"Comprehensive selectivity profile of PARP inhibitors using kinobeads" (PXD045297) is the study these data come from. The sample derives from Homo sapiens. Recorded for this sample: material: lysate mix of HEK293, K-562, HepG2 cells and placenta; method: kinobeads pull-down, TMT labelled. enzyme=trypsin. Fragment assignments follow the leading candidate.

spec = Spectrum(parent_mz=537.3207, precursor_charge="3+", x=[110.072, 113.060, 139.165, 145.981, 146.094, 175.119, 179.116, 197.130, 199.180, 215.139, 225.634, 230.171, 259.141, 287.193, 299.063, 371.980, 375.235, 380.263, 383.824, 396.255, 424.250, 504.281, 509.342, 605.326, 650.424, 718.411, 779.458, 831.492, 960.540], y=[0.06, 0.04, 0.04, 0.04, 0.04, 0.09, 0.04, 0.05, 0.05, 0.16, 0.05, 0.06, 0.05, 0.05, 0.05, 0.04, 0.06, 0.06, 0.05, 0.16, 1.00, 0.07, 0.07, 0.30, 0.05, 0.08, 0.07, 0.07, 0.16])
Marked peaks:
175.12 → y1 +R
375.24 → y3 +VT
504.28 → y4 +E
605.33 → y5 +T
718.41 → y6 +L
831.49 → y7 +L
960.54 → y8 +E
287.19 → b1 +[+229.1629]-G
424.25 → b2 +H
650.42 → b4 +IL
779.46 → b5 +E
259.14 → y2-NH3
179.12 → y3-H2O++
396.26 → a2
509.34 → a3
197.13 → internal LT-H2O
215.14 → internal LT
110.07 → H immonium
230.17 → intact tag
Top hit: [+229.1629]-GHILELLTEVTR - near certain
Mods: a TMT 6/10/11-plex tag on the N-terminus; Calculated mass: 1608.9402 Da; Error: +0.0 ppm; Explained intensity: 86%; Bond coverage: 9 of 11; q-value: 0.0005; Protein match: Caspase-14 (CASP14, P31944); Neutral mass: 1608.940 Da; Order not fixed by the main ion series: V10-T11